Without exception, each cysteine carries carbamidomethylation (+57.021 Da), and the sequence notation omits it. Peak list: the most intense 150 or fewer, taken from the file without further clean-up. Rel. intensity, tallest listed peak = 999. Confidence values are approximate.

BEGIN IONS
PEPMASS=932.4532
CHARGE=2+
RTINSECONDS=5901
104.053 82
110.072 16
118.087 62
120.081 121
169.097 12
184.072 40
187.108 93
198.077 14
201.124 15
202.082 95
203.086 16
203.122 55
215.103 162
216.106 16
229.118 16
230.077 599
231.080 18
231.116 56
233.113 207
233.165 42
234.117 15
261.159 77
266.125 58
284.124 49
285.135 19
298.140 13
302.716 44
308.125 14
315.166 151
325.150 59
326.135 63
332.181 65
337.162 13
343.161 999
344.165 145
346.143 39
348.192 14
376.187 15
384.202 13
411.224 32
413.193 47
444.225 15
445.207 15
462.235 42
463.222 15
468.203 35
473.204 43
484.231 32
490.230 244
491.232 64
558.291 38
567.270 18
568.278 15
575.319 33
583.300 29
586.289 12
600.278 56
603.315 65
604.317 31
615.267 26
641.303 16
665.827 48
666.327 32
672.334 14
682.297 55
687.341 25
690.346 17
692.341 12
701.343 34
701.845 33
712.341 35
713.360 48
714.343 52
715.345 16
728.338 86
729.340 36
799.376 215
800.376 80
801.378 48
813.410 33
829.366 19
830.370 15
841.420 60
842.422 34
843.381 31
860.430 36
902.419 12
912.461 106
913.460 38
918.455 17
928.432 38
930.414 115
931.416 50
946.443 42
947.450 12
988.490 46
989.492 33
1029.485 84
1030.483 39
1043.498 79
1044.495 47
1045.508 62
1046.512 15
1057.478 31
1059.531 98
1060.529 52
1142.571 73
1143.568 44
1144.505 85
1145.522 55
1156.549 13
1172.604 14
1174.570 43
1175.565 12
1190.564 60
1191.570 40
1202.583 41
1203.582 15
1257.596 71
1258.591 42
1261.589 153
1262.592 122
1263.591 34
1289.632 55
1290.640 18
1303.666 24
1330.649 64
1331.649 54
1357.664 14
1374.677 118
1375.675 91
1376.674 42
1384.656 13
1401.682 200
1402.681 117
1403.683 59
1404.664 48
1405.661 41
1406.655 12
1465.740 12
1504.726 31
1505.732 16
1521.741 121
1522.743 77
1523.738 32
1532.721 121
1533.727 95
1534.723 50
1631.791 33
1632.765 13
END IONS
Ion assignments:
104.053 → immonium M
110.072 → immonium H
118.087 → y1
120.081 → immonium F
201.124 → internal LS
202.082 → a2
203.086 → internal AM
203.122 → internal MV-CO
215.103 → y2-H2O
216.106 → y2-H2O iso1
229.118 → internal DL
230.077 → b2
231.080 → b2 iso1
231.116 → internal MV
233.113 → y2
233.165 → internal LF-CO
234.117 → y2 iso1
261.159 → internal LF
266.125 → internal HQ
285.135 → internal FH
315.166 → a3
325.150 → b3-H2O
326.135 → b3-NH3
332.181 → y3
337.162 → internal HQA
343.161 → b3
344.165 → b3 iso1
346.143 → internal MVD
348.192 → internal FLS
376.187 → internal DLF
384.202 → internal VFH
413.193 → internal FHQ
445.207 → y4-H2O
462.235 → a4
463.222 → y4
468.203 → internal HQAM
473.204 → b4-NH3
484.231 → internal FHQA
490.230 → b4
491.232 → b4 iso1
575.319 → a5
586.289 → b5-NH3
603.315 → b5
604.317 → b5 iso1
665.827 → b11 2+
666.327 → b11 2+ iso1
672.334 → b6-H2O
690.346 → b6
692.341 → b12-H2O 2+
701.343 → b12 2+
701.845 → b12 2+ iso1
799.376 → y7
800.376 → y7 iso1
801.378 → y7 iso2
918.455 → b8
928.432 → y8-H2O
946.443 → y8
947.450 → y8 iso1
1045.508 → y9
1046.512 → y9 iso1
1156.549 → y10-H2O
1202.583 → b10
1203.582 → b10 iso1
1261.589 → y11
1262.592 → y11 iso1
1263.591 → y11 iso2
1330.649 → b11
1331.649 → b11 iso1
1374.677 → y12
1375.675 → y12 iso1
1376.674 → y12 iso2
1384.656 → b12-NH3
1401.682 → b12
1402.681 → b12 iso1
1403.683 → b12 iso2
1504.726 → y13-NH3
1505.732 → y13-NH3 iso1
1521.741 → y13
1522.743 → y13 iso1
1523.738 → y13 iso2
1532.721 → b13
1533.727 → b13 iso1
1534.723 → b13 iso2
1631.791 → b14
Interpretation: NDLFLSEVFHQAMVDV - confident
Mods: none | Chemical formula: C84H126N20O26S | Calculated monoisotopic mass: 1862.8873 Da | Precursor mass error: +2.4 ppm | Matched intensity: 70% | Protein's organism: Homo sapiens | Observed mass: 1862.892 Da

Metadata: Material from Homo sapiens was analysed. The sample: material: saliva; clinical group: healthy; fraction: 1. The technique used to fragment the peptides was HCD.